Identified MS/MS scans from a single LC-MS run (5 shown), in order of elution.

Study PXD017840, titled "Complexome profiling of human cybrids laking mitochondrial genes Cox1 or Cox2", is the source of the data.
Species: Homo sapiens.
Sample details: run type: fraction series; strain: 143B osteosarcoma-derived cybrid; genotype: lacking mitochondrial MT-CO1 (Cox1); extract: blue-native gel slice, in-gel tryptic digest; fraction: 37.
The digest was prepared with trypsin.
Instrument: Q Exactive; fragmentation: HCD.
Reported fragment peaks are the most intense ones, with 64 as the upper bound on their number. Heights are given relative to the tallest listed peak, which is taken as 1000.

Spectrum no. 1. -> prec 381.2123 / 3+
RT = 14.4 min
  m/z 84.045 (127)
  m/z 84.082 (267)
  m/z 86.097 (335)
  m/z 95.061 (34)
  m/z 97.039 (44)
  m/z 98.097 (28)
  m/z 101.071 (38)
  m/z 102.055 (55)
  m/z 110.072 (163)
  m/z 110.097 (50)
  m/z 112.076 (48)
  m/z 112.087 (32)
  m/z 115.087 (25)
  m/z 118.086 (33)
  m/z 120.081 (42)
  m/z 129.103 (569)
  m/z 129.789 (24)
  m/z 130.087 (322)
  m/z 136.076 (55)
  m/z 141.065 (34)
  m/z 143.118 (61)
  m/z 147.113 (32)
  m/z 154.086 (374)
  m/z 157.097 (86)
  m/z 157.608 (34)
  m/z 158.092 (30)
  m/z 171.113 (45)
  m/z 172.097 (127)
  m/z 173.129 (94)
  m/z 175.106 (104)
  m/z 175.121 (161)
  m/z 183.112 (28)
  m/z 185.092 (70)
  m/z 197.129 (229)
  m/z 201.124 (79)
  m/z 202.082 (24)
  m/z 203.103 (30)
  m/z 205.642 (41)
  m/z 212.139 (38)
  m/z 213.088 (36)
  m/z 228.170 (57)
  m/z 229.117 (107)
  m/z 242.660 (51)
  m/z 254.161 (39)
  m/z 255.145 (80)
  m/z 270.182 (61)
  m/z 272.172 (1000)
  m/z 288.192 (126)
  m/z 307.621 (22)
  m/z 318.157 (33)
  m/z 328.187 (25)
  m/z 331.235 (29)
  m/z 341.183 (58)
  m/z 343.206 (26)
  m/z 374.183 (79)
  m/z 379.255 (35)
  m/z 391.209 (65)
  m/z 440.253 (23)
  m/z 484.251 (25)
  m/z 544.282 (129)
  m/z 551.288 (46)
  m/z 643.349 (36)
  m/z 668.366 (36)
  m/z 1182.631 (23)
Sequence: TTVEVKPDPR (90%)
Modified residues: none | Backbone bonds with an ion: 4 of 9 | Order taken from the database: V3-K6, P7-D8
Fragment ions:
mz,ion
175.121,y1
272.172,y2
484.251,y4
203.103,b2
158.092,y1-NH3
254.161,y2-H2O
255.145,y2-NH3
185.092,b2-H2O
175.106,a2
328.187,VEV internal
341.183,KPD internal
440.253,VKPD internal
84.045,Imm-E-H2O
84.082,Imm-K-NH3
102.055,Imm-E
112.087,Imm-R-NH3

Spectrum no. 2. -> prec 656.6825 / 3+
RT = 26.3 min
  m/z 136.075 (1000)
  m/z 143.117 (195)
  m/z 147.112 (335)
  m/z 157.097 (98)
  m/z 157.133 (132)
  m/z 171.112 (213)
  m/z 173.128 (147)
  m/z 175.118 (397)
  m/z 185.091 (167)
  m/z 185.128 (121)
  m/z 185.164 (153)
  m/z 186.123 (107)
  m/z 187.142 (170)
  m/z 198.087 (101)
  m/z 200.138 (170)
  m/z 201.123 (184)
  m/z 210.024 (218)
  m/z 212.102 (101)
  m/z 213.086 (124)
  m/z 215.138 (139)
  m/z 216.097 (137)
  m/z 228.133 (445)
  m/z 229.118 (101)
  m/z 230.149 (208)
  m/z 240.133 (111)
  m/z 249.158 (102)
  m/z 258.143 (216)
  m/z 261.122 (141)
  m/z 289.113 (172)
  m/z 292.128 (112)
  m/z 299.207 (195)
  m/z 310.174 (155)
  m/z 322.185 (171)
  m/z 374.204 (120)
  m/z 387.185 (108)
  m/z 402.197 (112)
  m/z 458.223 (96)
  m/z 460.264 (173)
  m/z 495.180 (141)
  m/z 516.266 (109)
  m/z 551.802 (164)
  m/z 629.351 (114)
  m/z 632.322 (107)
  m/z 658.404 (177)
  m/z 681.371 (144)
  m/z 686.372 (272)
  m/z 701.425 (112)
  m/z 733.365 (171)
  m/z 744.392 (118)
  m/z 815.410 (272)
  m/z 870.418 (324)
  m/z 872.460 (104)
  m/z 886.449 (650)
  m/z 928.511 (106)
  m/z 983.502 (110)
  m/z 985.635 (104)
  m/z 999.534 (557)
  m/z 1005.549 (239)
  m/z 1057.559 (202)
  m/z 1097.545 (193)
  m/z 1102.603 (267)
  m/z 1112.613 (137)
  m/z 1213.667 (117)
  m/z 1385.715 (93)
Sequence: SSNLVGVTINIHTGDWVR (99%)
Modified residues: none | Backbone bonds with an ion: 8 of 17 | Order taken from the database: S1-N3, V5-I9, T13-D15, W16-V17
Fragment ions:
mz,ion
175.118,y1
460.264,y3
733.365,y6
870.418,y7
983.502,y8
1097.545,y9
289.113,b3
402.197,b4
261.122,a3
374.204,a4

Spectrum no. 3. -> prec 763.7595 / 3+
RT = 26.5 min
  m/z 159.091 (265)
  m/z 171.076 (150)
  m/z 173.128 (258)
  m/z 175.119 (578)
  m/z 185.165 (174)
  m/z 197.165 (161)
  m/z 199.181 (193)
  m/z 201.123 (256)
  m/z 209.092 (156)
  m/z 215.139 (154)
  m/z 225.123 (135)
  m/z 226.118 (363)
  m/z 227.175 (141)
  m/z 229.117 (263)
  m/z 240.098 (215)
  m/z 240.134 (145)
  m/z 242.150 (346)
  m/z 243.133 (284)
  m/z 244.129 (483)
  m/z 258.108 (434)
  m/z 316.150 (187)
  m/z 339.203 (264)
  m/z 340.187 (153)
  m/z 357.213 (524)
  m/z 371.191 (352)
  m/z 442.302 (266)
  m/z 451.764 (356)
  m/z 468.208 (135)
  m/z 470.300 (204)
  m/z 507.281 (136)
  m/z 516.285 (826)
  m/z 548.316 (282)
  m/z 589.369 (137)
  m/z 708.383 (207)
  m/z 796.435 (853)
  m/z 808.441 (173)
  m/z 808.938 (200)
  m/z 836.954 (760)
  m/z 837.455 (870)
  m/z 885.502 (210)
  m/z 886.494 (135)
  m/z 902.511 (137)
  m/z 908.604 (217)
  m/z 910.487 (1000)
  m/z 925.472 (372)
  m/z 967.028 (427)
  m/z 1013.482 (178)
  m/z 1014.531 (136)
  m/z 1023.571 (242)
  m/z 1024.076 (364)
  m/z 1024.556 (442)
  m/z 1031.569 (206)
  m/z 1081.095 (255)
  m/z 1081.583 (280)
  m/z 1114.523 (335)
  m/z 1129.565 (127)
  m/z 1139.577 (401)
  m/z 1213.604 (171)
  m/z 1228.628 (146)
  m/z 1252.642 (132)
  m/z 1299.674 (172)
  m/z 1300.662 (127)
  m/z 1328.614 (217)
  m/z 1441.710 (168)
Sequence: KDLLFGSIVAVDEPTRPIYR (99%)
Modified residues: none | Backbone bonds with an ion: 11 of 19 | Order taken from the database: S7-I8, V9-D12, P14-R16, P17-Y19
Fragment ions:
mz,ion
175.119,y1
548.316,y4
902.511,y7
451.764,y7(2+)
1031.569,y8
516.285,y8(2+)
708.383,y12(2+)
808.441,y14(2+)
836.954,y15(2+)
910.487,y16(2+)
967.028,y17(2+)
1023.571,y18(2+)
1081.095,y19(2+)
244.129,b2
357.213,b3
470.300,b4
885.502,y7-NH3
1014.531,y8-NH3
507.281,y8-H2O(2+)
1129.565,y9-NH3
1228.628,y10-NH3
1299.674,y11-NH3
226.118,b2-H2O
339.203,b3-H2O
340.187,b3-NH3
442.302,a4
173.128,SI-CO internal
199.181,LL-CO internal
201.123,SI internal
227.175,LL internal
229.117,DL internal
808.938,y14(2+) 13C
837.455,y15(2+) 13C
1024.076,y18(2+) 13C

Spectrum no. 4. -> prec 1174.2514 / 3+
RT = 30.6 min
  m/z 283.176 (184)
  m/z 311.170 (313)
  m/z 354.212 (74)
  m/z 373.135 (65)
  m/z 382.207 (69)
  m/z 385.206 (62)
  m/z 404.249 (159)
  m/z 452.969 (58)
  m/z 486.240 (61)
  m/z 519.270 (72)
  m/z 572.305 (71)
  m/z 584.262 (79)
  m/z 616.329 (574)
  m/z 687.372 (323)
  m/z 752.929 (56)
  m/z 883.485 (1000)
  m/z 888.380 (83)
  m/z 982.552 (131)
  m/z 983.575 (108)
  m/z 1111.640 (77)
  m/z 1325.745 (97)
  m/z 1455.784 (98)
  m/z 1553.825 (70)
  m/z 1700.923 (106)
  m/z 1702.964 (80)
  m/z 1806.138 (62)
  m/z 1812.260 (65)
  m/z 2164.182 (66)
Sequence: GATVADSLDEQEAAFESVFVETNKVPVAPDSIGK (90%)
Modified residues: none | Backbone bonds with an ion: 9 of 33 | Order taken from the database: G1-V18, V20-E21, T22-K24, P26-V27, S31-K34
Fragment ions:
mz,ion
404.249,y4
519.270,y5
616.329,y6
687.372,y7
883.485,y9
982.552,y10
1325.745,y13
1553.825,y15
1700.923,y16
385.206,y8-NH3(2+)
311.170,b4-H2O
382.207,b5-H2O
584.262,b7-H2O
373.135,DEQ internal

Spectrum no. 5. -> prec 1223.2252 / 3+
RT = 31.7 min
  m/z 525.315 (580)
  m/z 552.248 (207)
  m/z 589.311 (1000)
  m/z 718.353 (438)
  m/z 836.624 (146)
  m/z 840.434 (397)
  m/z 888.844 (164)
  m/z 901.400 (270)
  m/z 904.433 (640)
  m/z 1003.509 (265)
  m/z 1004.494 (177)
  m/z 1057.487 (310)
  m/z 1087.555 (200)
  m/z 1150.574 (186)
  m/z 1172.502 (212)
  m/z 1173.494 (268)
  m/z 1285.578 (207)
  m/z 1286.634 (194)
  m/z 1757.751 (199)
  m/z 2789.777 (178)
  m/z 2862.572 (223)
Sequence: HAQGGTWYGVDINNEDIADNFEAFVWEPAM(+15.99)VR (90%)
Modified residues: oxidation on M30 | Backbone bonds with an ion: 11 of 31 | Order taken from the database: H1-T6, W7-Y8, G9-V10, N13-D16, I17-A23, P28-R32
Fragment ions:
mz,ion
589.311,y5
718.353,y6
904.433,y7
1003.509,y8
1150.574,y9
552.248,b6
901.400,b8
1057.487,b10
1172.502,b11
1285.578,b12
1757.751,b16
525.315,y5-CH4SO
840.434,y7-CH4SO